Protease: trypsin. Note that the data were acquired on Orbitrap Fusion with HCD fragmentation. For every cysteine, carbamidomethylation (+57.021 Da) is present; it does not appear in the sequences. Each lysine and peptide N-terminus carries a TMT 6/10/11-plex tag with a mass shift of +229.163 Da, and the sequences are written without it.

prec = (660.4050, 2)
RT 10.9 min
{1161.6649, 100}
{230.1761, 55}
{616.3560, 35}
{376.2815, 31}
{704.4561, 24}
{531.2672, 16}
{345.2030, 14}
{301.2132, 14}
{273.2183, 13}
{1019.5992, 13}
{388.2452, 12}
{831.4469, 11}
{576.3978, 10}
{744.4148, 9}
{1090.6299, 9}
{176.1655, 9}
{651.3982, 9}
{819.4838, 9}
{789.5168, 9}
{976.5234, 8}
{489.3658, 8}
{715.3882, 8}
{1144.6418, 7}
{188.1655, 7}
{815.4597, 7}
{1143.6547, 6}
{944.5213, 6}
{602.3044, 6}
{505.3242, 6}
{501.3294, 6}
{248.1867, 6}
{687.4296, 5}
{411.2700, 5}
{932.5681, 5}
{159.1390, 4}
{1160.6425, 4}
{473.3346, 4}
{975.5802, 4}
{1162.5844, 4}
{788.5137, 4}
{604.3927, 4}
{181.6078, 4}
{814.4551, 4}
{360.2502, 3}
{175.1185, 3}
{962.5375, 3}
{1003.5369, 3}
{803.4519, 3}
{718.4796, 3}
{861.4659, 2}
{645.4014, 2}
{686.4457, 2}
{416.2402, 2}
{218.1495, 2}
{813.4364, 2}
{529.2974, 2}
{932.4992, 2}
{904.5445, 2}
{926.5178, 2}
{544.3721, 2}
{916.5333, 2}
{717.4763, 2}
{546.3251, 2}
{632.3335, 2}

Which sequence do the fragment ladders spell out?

The neutral mass calculated from the precursor m/z 660.4050 and charge 2+ is 1318.795 Da.

y ladder (C-terminus first), start = water + proton (19.018):
y1 376.2815: +357.2637 = K(+229.16)
y2 489.3658: +113.0843 = L/I
y3 576.3978: +87.0320 = S
y4 704.4561: +128.0583 = Q
y5 819.4838: +115.0277 = D
y6 932.5681: +113.0843 = L/I
y7 1019.5992: +87.0311 = S
The whole peptide (MH+) lies 300.20 above the last y ion, matching A with the terminal +229.16

b series, N-terminal residue first, counted from a proton (1.007):
b1 301.2132: +300.2059 = A with the terminal +229.16
b2 388.2452: +87.0320 = S
b3 501.3294: +113.0842 = L/I
b4 616.3560: +115.0266 = D
b5 744.4148: +128.0588 = Q
b6 831.4469: +87.0321 = S
b7 944.5213: +113.0744 = L/I
Remaining mass between the last b ion and MH+ - H2O: 357.27 = K(+229.16)

The matching sequence is ASLDQSLK, which has a calculated mass of 1318.786 Da. The mass differences alone cannot distinguish L from I.

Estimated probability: 0.99
Peaks accounted for: 376.2815 y1+, 489.3658 y2+, 576.3978 y3+, 704.4561 y4+, 819.4838 y5+, 932.5681 y6+, 1019.5992 y7+, 301.2132 b1+, 388.2452 b2+, 501.3294 b3+, 616.3560 b4+, 744.4148 b5+, 831.4469 b6+, 944.5213 b7+, 686.4457 y4-H2O+, 687.4296 y4-NH3+, 813.4364 b6-H2O+, 926.5178 b7-H2O+, 273.2183 a1+, 360.2502 a2+, 473.3346 a3+, 803.4519 a6+, 916.5333 a7+, 651.3982 precursor-H2O++